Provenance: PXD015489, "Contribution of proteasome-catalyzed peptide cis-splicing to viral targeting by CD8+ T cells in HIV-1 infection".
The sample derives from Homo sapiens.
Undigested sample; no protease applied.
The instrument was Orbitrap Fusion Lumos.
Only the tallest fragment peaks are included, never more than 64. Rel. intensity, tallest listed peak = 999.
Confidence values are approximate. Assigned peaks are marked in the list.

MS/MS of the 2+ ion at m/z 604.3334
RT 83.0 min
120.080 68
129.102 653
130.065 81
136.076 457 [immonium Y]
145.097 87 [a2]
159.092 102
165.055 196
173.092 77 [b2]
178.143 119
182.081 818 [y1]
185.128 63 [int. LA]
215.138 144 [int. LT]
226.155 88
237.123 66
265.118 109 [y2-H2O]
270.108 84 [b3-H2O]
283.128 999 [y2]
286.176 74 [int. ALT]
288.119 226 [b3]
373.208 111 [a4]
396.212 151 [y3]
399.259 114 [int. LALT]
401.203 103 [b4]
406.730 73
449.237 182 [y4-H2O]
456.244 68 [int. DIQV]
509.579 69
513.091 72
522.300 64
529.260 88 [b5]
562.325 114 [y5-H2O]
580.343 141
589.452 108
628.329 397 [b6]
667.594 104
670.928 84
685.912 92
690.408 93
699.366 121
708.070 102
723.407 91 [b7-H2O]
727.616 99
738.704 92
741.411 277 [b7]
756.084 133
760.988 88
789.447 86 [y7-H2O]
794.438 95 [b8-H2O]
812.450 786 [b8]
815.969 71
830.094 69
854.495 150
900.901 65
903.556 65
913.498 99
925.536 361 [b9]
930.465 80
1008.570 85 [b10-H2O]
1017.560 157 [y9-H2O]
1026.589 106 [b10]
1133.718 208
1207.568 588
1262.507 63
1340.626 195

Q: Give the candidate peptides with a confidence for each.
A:
#1 ATDIQVLALTY 0.99

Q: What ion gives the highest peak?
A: The peak at m/z 283.128 comes from y2, that is, the last 2 residues (TY), charge 1+.

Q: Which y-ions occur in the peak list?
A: y1, y2 and y3.

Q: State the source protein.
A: RNA-binding protein NOB1 (NOB1, Q9ULX3), residues 81 to 91.